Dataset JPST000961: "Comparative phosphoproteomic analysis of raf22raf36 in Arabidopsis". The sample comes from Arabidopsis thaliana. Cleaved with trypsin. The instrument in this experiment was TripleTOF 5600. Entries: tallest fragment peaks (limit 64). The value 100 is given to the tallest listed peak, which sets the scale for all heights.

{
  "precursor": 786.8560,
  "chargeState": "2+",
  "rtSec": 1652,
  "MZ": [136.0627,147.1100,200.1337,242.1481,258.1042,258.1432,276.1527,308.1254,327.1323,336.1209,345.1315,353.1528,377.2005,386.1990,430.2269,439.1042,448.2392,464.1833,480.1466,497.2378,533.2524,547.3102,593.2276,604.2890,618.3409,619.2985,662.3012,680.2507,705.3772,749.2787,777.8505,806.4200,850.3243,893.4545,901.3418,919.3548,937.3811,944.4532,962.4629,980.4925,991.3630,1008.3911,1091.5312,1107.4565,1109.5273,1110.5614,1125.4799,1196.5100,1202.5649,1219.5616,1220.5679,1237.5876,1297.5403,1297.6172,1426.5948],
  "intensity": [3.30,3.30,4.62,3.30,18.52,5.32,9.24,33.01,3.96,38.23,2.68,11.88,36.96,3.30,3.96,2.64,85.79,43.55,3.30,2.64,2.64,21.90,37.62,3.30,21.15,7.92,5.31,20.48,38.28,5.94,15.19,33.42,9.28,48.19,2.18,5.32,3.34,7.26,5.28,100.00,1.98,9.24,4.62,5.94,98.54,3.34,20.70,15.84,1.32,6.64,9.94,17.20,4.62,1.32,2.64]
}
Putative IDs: {"C(+47.98)ALQESSTSAVATEK": 0.85}
Formula: C61H105N17O29S | Theoretical neutral mass: 1571.6985 Da | Mass error: -0.7 ppm | Bonds covered: 12 of 14 | Protein match: DUF2996 family protein (NDHV, A8MR59) | Position in protein: 46-60 | Observed mass: 1571.697 Da | Order not shown by the fragments: C1-L3
Annotation: 147.1100 (y1) | 242.1481 (int LQ) | 258.1432 (y2-H2O) | 276.1527 (y2) | 308.1254 (a3) | 336.1209 (b3) | 377.2005 (y3) | 430.2269 (y4-H2O) | 448.2392 (y4) | 464.1833 (b4) | 547.3102 (y5) | 593.2276 (b5) | 618.3409 (y6) | 619.2985 (y12++) | 680.2507 (b6) | 705.3772 (y7) | 749.2787 (b7-H2O) | 777.8505 (precursor-H2O++) | 806.4200 (y8) | 850.3243 (b8-H2O) | 893.4545 (y9) | 962.4629 (y10-H2O) | 980.4925 (y10) | 1008.3911 (b10-H2O) | 1091.5312 (y11-H2O) | 1107.4565 (b11-H2O) | 1109.5273 (y11) | 1125.4799 (b11) | 1196.5100 (b12) | 1219.5616 (y12-H2O) | 1220.5679 (y12-NH3) | 1237.5876 (y12) | 1297.5403 (b13) | 1426.5948 (b14)